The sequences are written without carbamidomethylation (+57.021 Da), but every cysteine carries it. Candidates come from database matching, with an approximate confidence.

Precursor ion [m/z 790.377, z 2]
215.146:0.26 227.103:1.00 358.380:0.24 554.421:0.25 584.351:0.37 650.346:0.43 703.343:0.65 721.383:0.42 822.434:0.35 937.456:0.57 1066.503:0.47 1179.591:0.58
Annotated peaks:
m/z 650.346: y5
m/z 721.383: y6
m/z 822.434: y7
m/z 937.456: y8
m/z 1066.503: y9
m/z 1179.591: y10
m/z 703.343: y12 2+
m/z 227.103: int(PE)
Assignment: SSPELEDTATSSK(lac)R
Conf.: strong, 85%
Formula: C63H106N18O29
Calculated mass: 1578.7373 Da
Explained intensity: 80%
Backbone bonds with an ion: 7 of 13
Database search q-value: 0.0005
Protein: Proliferation marker protein Ki-67 (MKI67, P46013)
Location: 2827-2840
Order taken from the database: P3-E4, T10-R14

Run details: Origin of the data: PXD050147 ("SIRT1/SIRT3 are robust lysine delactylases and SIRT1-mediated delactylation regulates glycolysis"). The sample was sourced from Homo sapiens. Conditions of this sample: strain: HepG2; material: cells; health: hepatoblastoma; genotype: wild type; extract: lysine lactylation peptide enrichment (pan anti-Kla). The protease here was trypsin. Mass spectrometer Q Exactive HF, fragmentation HCD.